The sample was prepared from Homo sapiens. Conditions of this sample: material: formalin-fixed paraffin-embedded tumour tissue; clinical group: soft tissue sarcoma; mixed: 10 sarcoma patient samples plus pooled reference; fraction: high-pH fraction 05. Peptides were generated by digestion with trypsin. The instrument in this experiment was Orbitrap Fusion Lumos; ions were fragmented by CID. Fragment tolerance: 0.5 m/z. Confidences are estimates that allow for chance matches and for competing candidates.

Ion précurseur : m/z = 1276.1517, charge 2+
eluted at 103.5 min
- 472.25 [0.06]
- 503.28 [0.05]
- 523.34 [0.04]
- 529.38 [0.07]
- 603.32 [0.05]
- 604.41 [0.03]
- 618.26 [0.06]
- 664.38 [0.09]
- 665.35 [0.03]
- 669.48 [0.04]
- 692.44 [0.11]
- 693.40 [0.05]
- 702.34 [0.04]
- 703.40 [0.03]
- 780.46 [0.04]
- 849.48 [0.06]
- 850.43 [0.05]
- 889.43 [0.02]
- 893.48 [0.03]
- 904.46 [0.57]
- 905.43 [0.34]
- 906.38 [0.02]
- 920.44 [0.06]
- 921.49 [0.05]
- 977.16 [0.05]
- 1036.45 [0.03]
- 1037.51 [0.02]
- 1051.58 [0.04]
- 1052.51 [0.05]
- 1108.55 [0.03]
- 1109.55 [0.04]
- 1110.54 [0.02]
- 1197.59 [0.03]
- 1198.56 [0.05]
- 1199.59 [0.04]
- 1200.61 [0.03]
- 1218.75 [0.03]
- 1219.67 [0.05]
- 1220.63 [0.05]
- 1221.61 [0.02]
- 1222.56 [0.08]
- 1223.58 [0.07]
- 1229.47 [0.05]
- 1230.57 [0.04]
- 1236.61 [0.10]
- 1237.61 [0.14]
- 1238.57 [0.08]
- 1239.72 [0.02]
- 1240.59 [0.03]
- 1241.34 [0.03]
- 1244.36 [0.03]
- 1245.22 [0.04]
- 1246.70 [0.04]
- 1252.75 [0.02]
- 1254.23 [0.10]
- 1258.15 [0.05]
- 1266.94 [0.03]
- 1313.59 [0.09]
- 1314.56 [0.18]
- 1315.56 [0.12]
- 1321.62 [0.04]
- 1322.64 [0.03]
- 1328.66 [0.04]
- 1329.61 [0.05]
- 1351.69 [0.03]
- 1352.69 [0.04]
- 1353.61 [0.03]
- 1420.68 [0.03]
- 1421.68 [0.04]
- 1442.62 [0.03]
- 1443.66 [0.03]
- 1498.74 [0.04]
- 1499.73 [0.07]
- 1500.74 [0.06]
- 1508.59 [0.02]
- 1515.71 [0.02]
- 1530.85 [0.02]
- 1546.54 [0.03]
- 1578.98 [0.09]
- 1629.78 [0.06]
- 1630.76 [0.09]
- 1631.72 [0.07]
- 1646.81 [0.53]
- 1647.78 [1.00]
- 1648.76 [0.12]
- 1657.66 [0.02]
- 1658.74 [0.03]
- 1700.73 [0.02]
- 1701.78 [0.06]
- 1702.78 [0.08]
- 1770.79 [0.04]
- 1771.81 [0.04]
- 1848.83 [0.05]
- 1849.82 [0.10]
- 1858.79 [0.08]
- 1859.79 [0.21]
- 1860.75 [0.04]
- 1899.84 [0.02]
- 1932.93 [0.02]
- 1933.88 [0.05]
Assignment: (tmt)-ATSN(deam)VFAMFDQ(deam)SQIQEFK(tmt) (prob. 0.45); (tmt)-ATSN(deam)VFAMFDQSQ(deam)IQEFK(tmt) (prob. 0.30)
Localization is not certain.
Measured neutral mass: 2550.289 Da
Fragment assignments (best match): 523.34 y2, 780.46 y4, 904.46 b7-NH3, 905.43 b7-NH3 isotope, 1052.51 b8, 1108.55 y7, 1219.67 y8-H2O, 1237.61 y8, 1238.57 y8 isotope, 1314.56 b10, 1315.56 b10 isotope, 1352.69 y9, 1353.61 y9 isotope, 1499.73 y10, 1500.74 y10 isotope, 1530.85 b12, 1630.76 y11, 1631.72 y11 isotope, 1658.74 b13, 1701.78 y12, 1848.83 y13, 1899.84 b15